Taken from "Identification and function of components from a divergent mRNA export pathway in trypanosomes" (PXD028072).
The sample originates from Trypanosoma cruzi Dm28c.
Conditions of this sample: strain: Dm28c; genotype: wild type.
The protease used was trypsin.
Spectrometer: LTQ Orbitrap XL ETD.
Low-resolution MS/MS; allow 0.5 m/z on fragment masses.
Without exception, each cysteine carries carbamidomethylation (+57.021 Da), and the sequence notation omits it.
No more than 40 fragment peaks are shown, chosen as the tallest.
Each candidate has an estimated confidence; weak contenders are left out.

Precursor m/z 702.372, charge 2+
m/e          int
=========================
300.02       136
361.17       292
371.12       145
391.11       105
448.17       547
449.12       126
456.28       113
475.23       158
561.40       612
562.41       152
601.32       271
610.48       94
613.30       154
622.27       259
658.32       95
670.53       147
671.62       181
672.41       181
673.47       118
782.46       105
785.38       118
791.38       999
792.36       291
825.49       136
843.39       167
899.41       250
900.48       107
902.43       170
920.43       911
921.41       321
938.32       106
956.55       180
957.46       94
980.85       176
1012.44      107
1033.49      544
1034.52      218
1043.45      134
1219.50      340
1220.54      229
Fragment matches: y3 = 361.17; b4 = 371.12; y4 = 448.17; y4 M+1 = 449.12; a5 = 456.28; y5 = 561.40; y5 M+1 = 562.41; y11-H2O(2+) = 601.32; y11(2+) = 610.48; b6 = 613.30; y7 = 791.38; y7 M+1 = 792.36; b8 = 843.39; y8-H2O = 902.43; y8 = 920.43; y8 M+1 = 921.41; b9 = 956.55; b9 M+1 = 957.46; y9 = 1033.49; y9 M+1 = 1034.52; b10 = 1043.45; y11 = 1219.50; y11 M+1 = 1220.54
Interpretation: AIGELETELSSVR
Confidence in the match: almost certain, 99%
PTMs: none
Elemental formula: C59H102N16O23
Bond coverage: 7 of 12
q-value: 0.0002
Observed mass: 1402.729 Da